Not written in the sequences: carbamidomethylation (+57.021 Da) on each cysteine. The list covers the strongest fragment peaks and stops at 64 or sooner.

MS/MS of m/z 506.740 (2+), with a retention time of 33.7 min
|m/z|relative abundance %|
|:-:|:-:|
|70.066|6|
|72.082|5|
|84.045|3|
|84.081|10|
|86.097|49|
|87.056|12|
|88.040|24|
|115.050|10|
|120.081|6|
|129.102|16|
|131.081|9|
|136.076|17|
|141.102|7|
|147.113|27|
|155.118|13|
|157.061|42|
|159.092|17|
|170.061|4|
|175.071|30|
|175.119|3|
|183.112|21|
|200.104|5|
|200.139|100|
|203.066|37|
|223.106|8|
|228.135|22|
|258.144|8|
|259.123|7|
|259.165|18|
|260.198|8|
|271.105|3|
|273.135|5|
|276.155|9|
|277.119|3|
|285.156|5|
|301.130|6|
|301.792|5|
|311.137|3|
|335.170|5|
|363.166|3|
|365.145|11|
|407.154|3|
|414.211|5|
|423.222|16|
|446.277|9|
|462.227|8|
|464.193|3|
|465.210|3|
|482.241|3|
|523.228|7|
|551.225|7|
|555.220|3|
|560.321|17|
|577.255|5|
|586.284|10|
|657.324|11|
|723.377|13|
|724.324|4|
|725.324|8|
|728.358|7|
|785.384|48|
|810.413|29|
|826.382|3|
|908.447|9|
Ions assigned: {"84.081": "K-NH3 immonium", "86.097": "L/I immonium", "87.056": "N immonium", "88.040": "D immonium", "129.102": "y1-H2O", "136.076": "Y immonium", "147.113": "y1", "159.092": "W immonium", "175.071": "a2", "203.066": "b2", "260.198": "y2", "365.145": "int(SYN)", "414.211": "int(NWI)", "446.277": "y3", "464.193": "int(YNW)", "551.225": "int(SYNW)", "560.321": "y4", "723.377": "y5", "810.413": "y6"}
Interpretation: SDSYNWIK (confidence 0.99)
Modifications: none
Chemical formula: C46H65N11O15
Explained intensity: 41%
Cleavages seen: 6 of 7
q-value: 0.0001
Source protein: Carboxylic ester hydrolase (SMACR_05717, A0A8S8ZU46)
Organism: Sordaria macrospora
Neutral mass: 1011.465 Da
Stretches of unproven order: S1-D2

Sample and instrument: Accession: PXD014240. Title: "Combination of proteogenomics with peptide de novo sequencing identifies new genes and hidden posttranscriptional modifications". The sample derives from Sordaria macrospora. Proteins were subjected to digestion with trypsin.